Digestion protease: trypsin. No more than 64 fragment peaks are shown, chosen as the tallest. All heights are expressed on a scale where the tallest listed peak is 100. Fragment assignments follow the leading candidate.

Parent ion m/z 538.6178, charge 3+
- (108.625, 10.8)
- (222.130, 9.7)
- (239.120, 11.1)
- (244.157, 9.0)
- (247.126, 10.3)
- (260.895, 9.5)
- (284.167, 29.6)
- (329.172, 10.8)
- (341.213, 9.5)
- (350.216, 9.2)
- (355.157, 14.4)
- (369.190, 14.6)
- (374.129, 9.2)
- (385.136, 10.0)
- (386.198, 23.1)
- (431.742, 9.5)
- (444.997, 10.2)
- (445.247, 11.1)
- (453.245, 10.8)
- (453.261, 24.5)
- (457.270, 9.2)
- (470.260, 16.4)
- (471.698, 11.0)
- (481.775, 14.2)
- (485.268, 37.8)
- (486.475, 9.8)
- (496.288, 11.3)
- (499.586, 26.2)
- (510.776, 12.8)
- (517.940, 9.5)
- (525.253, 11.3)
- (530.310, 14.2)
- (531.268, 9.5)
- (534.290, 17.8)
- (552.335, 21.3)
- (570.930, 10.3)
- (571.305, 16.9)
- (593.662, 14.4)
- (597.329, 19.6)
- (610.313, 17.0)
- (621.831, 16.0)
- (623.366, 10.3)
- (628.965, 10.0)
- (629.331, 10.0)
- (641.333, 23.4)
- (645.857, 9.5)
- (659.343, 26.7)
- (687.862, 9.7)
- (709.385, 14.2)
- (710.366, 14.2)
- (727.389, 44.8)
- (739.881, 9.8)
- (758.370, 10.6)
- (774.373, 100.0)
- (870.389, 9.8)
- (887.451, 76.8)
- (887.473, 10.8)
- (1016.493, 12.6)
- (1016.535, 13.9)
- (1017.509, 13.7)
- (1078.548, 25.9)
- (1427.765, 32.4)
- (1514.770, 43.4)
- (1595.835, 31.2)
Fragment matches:
284.167	y2 +HK
530.310	y4 +FV
659.343	y5 +E
774.373	y6 +D
887.451	y7 +I
1016.493	y8 +E
621.831	y10++ +LL
1514.770	y13 +GTN
485.268	b5
727.389	b7 +LE
641.333	y5-H2O
355.157	b4-NH3
709.385	b7-H2O
710.366	b7-NH3
457.270	a5
341.213	int NLL
386.198	int GTNL
Proposed peptides: {"VGTNLLEIDEFVHK": 0.99}
Mods: none | Formula: C73H116N18O23 | Error: -9.0 ppm | Precursor neutral mass: 1612.832 Da